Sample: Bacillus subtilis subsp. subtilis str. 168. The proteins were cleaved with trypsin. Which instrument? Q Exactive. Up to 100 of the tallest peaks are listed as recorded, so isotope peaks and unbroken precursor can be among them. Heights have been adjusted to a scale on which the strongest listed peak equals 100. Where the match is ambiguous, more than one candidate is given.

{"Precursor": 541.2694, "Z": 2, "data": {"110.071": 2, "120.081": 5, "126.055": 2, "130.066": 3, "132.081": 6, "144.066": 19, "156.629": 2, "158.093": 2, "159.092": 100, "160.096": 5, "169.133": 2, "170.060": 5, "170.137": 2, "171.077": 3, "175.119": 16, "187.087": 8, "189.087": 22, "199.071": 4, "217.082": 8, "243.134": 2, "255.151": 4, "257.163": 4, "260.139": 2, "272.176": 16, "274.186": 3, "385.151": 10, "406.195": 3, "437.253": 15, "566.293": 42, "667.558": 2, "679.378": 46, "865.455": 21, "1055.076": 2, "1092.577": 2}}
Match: DTWIEYVR
Assignment confidence: near certain, 99%
Modified residues: none | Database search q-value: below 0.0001 | Protein: 6-phosphogluconate dehydrogenase, NAD(+)-dependent, decarboxylating (gntZ, P12013) | Protein positions: 315-322 | Species: Bacillus subtilis | Stretches of unproven order: D1-T2
Explained peaks:
158.09: y1-NH3
159.09: immonium W
160.10: immonium W 13C
175.12: y1
189.09: a2
199.07: b2-H2O
217.08: b2
243.13: int(IE)
257.16: y2-NH3
274.19: y2
385.15: b3-H2O
406.20: int(IEY)
437.25: y3
566.29: y4
679.38: y5
865.46: y6